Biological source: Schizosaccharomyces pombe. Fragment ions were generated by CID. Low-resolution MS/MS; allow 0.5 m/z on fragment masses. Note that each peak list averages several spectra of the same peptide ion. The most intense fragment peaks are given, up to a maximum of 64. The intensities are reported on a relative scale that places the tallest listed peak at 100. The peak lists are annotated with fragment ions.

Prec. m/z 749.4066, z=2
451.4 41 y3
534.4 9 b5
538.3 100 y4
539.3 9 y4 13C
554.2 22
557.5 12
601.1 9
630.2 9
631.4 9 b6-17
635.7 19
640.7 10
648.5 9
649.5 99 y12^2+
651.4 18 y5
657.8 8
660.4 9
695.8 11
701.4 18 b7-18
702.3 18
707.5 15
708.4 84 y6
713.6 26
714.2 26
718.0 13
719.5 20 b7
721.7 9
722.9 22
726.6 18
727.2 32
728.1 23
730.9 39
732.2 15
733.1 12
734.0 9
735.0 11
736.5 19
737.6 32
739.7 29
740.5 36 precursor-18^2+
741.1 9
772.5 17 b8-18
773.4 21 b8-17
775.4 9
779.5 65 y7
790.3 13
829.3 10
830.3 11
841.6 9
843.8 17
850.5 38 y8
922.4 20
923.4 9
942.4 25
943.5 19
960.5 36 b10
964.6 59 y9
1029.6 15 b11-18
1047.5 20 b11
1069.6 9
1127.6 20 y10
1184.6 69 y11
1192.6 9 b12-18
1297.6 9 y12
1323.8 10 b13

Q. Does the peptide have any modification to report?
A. No, none.

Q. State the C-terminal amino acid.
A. That is arginine (R).

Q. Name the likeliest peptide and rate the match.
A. SLIGYNAAGLSYLR
Confidence: near certain, 99%
Other candidates: none in contention

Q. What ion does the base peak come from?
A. Peak m/z 538.3 -> y4: the last 4 residues (SYLR), charge 1+.

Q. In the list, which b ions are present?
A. b5, b7, b10, b11 and b13.

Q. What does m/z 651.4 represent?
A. At m/z 651.4 the ion is y5, which denotes the last 5 residues (LSYLR), charge 1+.